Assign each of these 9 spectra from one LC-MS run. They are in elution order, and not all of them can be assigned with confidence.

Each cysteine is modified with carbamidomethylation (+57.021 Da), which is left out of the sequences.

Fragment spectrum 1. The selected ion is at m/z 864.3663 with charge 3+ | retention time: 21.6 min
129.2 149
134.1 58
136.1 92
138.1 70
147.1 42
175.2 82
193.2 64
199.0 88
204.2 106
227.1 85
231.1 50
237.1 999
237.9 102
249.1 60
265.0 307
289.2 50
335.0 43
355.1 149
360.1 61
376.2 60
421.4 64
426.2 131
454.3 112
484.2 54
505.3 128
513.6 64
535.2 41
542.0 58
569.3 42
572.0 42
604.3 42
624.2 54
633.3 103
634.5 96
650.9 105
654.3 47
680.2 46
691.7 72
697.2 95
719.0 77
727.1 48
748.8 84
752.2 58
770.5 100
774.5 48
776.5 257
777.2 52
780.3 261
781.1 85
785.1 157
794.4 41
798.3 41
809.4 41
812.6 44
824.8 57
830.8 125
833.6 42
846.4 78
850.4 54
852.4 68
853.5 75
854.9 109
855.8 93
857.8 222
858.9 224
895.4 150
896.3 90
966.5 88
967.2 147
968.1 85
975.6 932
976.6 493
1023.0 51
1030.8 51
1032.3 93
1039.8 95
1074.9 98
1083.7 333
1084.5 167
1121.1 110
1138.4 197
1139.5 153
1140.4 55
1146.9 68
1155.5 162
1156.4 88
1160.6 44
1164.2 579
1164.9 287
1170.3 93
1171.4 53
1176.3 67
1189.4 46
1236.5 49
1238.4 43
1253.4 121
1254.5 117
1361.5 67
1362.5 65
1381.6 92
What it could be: none found

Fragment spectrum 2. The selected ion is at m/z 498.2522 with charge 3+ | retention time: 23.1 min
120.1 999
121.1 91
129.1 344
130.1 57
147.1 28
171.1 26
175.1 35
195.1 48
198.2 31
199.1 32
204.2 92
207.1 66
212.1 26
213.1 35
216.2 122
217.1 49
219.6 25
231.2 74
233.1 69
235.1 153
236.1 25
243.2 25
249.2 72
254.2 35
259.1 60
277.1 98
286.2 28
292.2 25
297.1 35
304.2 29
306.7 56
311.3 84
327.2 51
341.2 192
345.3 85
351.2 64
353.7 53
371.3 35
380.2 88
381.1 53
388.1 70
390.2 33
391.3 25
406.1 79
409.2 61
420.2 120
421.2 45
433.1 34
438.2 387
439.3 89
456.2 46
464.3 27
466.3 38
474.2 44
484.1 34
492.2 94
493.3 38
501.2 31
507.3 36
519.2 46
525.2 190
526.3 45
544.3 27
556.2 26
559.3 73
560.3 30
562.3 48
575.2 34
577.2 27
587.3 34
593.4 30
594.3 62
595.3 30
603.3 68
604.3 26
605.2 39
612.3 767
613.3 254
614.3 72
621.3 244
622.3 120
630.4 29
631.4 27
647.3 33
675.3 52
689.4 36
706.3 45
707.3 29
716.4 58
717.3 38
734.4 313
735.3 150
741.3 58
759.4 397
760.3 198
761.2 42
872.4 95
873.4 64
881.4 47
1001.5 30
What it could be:
  SKEFQ[+0.9840]LFSSPHGK	0.99
Protein's organism: Homo sapiens
Ion assignments:
mz,ion
120.1,immonium F
129.1,y1-18
147.1,y1
204.2,y2
216.2,b2
306.7,y6(2+)
311.3,b5(2+)
327.2,b3-18
341.2,y3
345.3,b3
380.2,y7(2+)
420.2,y4-18
438.2,y4
439.3,y4 13C
492.2,b4
493.3,b4 13C
501.2,y9(2+)
507.3,y5-18
525.2,y5
526.3,y5 13C
603.3,b5-18
612.3,y6
613.3,y6 13C
621.3,b5
622.3,b5 13C
734.4,b6
735.3,b6 13C
759.4,y7
760.3,y7 13C
872.4,y8
873.4,y8 13C
881.4,b7
1001.5,y9

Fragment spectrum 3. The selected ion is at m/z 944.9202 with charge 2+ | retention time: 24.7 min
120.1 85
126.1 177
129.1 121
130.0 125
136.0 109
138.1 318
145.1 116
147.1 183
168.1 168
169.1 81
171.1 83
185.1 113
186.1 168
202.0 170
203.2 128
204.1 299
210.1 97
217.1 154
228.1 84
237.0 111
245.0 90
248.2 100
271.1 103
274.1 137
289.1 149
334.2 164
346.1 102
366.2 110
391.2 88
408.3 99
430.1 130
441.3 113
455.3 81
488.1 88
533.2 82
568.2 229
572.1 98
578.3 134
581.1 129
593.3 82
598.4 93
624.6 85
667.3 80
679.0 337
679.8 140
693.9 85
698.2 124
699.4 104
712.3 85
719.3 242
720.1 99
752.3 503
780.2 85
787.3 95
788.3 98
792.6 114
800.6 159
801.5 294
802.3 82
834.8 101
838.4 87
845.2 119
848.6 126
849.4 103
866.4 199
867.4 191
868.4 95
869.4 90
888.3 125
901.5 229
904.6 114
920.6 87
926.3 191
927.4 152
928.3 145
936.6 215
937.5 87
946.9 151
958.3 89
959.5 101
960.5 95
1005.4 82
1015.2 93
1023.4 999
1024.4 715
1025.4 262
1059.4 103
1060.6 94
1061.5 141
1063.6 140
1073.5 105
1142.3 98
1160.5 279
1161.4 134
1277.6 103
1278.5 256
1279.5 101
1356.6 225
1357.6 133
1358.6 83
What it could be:
  SNSPFPVHPGTAECCTK	0.99
Protein's organism: Homo sapiens
Ion assignments:
mz,ion
120.1,immonium F
147.1,y1
185.1,b2-17
202.0,b2
248.2,y2
271.1,b3-18
289.1,b3
391.2,y3-17
408.3,y3
533.2,b5
568.2,y4
679.0,y12(2+)
712.3,b7-17
752.3,y13(2+)
866.4,b8
901.5,y16(2+)
926.3,y8
1005.4,y9-18
1023.4,y9
1024.4,y9 13C
1160.5,y10
1161.4,y10 13C
1356.6,y12
1357.6,y12 13C

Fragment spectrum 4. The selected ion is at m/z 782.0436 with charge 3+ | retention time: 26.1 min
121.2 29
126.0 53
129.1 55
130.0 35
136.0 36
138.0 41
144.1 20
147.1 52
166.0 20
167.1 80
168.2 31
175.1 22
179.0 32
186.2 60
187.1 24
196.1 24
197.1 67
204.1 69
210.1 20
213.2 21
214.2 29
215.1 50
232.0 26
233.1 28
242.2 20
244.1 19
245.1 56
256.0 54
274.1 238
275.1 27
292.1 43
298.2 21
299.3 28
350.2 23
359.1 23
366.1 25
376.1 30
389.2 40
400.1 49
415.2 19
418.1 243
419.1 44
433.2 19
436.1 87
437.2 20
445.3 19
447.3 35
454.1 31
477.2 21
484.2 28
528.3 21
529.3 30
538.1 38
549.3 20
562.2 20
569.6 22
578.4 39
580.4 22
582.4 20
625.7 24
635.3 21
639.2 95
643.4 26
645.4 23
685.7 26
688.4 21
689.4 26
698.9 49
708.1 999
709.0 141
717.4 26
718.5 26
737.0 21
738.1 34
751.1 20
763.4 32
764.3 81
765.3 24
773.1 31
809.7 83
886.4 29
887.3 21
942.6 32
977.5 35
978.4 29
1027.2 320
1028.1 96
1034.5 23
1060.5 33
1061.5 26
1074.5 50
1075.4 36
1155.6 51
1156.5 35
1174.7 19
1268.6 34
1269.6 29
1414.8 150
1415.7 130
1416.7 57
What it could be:
  HTSKDNRKPELDSLM[+15.9949]EGGEGK	0.45
  LQNNENNISCVERGWSTPPK with an M+1 precursor	0.15
The fragments do not clearly separate these candidates.
Ion assignments (first sequence):
mz,ion
129.1,y1-18
147.1,y1
204.1,y2
298.2,a3
436.1,b4-18
437.2,b4-18 13C
447.3,y5
454.1,b4
689.4,y13(2+)

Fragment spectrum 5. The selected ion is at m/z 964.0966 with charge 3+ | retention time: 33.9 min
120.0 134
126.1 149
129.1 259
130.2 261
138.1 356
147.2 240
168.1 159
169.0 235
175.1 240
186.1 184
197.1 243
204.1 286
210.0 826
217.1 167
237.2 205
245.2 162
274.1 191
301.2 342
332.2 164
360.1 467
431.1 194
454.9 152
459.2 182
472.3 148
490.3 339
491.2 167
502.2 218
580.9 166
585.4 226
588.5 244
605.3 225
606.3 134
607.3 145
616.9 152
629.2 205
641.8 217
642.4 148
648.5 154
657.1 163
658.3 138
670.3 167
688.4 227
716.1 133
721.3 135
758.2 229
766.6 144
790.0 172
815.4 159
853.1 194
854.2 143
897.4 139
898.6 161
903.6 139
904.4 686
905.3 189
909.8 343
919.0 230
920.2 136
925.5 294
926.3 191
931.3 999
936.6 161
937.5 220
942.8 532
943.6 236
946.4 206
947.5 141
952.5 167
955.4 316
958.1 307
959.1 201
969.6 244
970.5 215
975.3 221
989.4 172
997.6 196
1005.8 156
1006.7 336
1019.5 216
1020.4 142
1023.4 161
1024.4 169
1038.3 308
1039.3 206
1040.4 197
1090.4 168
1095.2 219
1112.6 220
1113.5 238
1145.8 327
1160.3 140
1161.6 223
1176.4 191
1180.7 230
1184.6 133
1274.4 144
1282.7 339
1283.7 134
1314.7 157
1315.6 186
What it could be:
  VPFDAATLHTSTAMAAQHGM[+15.9949]DDDGTGQK with an M+1 precursor	0.75
  VPFDAATLHTSTAMAAQ[+0.9840]HGM[+15.9949]DDDGTGQK	0.10
A deamidated peptide is hard to tell from a heavier isotope of the unmodified one.
Protein's organism: Homo sapiens
Ion assignments (first sequence):
mz,ion
120.0,immonium F
138.1,y2(2+)
147.2,y1
169.0,a2
197.1,b2
301.2,b6(2+)
332.2,y3
459.2,b4
490.3,y5
605.3,y6
657.1,b13(2+)
688.4,y13(2+)
815.4,b8
919.0,y18(2+)
952.5,b9
958.1,p-18(3+)
969.6,y19(2+)
1038.3,y20(2+)
1176.4,y11
1180.7,y23(2+)

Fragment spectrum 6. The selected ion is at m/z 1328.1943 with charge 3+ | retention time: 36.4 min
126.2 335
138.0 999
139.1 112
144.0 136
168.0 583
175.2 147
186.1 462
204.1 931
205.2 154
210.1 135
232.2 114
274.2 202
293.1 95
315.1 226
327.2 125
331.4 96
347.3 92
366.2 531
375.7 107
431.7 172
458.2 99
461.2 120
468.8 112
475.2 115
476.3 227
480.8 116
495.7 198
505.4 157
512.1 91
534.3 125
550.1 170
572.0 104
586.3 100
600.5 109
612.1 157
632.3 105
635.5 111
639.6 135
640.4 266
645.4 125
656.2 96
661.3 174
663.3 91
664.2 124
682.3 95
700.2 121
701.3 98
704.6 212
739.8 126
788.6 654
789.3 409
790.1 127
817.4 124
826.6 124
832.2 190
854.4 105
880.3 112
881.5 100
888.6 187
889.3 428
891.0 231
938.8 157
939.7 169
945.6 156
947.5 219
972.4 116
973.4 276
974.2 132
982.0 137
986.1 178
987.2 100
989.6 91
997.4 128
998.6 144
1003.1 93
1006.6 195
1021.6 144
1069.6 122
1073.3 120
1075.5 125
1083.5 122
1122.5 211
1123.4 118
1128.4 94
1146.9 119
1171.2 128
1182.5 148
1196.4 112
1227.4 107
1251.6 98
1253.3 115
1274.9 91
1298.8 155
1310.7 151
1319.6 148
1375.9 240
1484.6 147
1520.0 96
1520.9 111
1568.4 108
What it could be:
  CPGCGQ[+0.9840]GVQAGCPGGCVEEEDGGSPAEGCAEAEGCLRR with an M+1 precursor	0.85
Protein's organism: Homo sapiens
Ion assignments:
mz,ion
175.2,y1
315.1,b3
475.2,b4
586.3,y4-18
661.3,y5 or b6
700.2,b7-18
788.6,y14(2+)
789.3,a8
817.4,b8
889.3,y17(2+)
972.4,y8-18 or b19-18(2+)
989.6,y28(3+)
1073.3,b11
1075.5,y20(2+)

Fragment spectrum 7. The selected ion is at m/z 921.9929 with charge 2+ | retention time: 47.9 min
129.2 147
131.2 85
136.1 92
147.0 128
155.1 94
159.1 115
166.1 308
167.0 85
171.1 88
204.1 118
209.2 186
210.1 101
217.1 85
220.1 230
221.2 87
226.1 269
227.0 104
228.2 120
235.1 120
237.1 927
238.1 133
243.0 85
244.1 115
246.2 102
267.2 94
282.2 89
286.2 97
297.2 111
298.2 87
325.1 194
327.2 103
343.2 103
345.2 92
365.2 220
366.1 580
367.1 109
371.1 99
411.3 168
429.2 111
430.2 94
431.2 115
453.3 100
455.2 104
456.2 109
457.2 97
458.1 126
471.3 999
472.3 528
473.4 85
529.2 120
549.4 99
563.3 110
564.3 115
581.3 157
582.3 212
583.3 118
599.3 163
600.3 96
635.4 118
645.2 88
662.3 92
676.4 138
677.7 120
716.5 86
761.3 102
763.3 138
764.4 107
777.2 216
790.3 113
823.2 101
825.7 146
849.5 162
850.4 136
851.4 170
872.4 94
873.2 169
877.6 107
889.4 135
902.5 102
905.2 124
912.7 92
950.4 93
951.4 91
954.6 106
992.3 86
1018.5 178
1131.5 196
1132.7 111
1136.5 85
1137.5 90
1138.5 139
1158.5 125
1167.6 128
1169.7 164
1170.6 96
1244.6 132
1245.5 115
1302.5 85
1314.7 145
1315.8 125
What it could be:
  VHQ[+0.9840]YFNVELIQPGAVK	0.98
Protein's organism: Homo sapiens
Ion assignments:
mz,ion
136.1,immonium Y
147.0,y1
228.2,y2-18
237.1,b2
246.2,y2
366.1,b3
367.1,b3 13C
453.3,y5-18
471.3,y5
529.2,b4
581.3,y6-18
582.3,y6-17
599.3,y6
676.4,b5
790.3,b6
872.4,b7-17
889.4,b7
954.6,y9
1018.5,b8
1131.5,b9
1132.7,b9 13C
1167.6,y11
1244.6,b10
1245.5,b10 13C
1314.7,y12
1315.8,y12 13C

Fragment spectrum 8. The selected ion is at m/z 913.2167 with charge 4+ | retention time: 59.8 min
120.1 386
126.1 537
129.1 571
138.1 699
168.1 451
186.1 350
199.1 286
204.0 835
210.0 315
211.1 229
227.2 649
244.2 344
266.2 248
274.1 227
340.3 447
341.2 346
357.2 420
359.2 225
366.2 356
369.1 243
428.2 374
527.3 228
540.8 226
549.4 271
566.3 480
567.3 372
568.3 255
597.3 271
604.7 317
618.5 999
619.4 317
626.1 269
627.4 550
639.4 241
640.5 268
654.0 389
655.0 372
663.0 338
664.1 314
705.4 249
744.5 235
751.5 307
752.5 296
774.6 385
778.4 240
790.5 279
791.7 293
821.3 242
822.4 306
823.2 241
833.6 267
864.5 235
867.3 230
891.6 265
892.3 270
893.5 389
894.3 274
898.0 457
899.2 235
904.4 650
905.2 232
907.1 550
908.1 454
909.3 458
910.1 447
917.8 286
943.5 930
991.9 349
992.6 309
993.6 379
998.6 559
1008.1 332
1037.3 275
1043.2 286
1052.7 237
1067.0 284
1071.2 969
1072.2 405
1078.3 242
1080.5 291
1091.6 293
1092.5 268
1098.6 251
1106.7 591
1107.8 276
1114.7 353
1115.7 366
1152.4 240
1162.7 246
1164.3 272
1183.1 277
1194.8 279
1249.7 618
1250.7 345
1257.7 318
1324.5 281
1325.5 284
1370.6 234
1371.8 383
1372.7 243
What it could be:
  ILEHSDVDQDTALAGAQGFTGCLSAVQLSHVAPLK with an M+1 precursor	0.98
Protein's organism: Homo sapiens
Ion assignments:
mz,ion
120.1,immonium F
129.1,y1-18
199.1,a2
227.2,b2
357.2,y3
428.2,y4
527.3,y5
627.4,b11(2+)
663.0,b12(2+)
751.5,y7
790.5,y15(2+)
864.5,y8
909.3,b8
943.5,y18(2+)
1037.3,b9
1071.2,y21(2+)
1091.6,y10
1106.7,y22(2+)
1152.4,b10
1162.7,y11
1249.7,y12
1250.7,y12 13C
1324.5,b12
1325.5,b12 13C
1370.6,y27(2+)

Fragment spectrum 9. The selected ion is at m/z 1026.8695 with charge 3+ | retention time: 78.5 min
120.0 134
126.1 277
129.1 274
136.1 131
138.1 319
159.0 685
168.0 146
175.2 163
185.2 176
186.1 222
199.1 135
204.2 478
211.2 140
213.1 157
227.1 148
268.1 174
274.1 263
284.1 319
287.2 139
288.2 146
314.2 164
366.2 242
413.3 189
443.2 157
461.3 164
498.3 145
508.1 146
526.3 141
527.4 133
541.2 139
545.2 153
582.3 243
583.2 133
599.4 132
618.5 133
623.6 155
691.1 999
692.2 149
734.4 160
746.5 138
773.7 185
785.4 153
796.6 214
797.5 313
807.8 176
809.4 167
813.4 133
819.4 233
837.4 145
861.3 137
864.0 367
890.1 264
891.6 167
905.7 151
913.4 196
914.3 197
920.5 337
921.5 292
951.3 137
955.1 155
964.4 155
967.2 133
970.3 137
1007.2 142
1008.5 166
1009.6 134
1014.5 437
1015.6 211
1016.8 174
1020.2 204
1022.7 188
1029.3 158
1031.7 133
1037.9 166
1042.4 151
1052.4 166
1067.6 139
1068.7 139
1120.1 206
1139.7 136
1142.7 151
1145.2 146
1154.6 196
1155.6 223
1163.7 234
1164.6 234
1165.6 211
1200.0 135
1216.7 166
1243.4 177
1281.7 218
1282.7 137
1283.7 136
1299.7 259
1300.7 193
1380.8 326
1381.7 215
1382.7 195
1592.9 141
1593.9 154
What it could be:
  RLEVTWQTPSTWPDPESFPLKFFLR with an M+1 precursor	0.99
Protein's organism: Homo sapiens
Ion assignments:
mz,ion
120.0,immonium F
129.1,a1
159.0,immonium W
175.2,y1
288.2,y2
498.3,b4
582.3,y4 or b5-17
599.4,b5
691.1,y11(2+)
734.4,b12-18(2+)
785.4,b6
890.1,y14(2+)
920.5,y7
1014.5,b8
1015.6,b8 13C
1067.6,y8
1154.6,y9
1281.7,b11-18 or y21-18(2+)
1283.7,y10
1299.7,b11
1300.7,b11 13C
1380.8,y11
1381.7,y11 13C
1592.9,y13
1593.9,y13 13C

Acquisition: The specimen is from Homo sapiens. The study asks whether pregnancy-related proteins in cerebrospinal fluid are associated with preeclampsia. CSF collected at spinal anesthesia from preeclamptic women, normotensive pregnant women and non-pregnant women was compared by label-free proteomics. Sample details: material: cerebrospinal fluid. Proteins were cut into peptides with trypsin. Measured on Orbitrap Fusion Lumos (HCD). Low-resolution MS/MS; allow 0.5 m/z on fragment masses.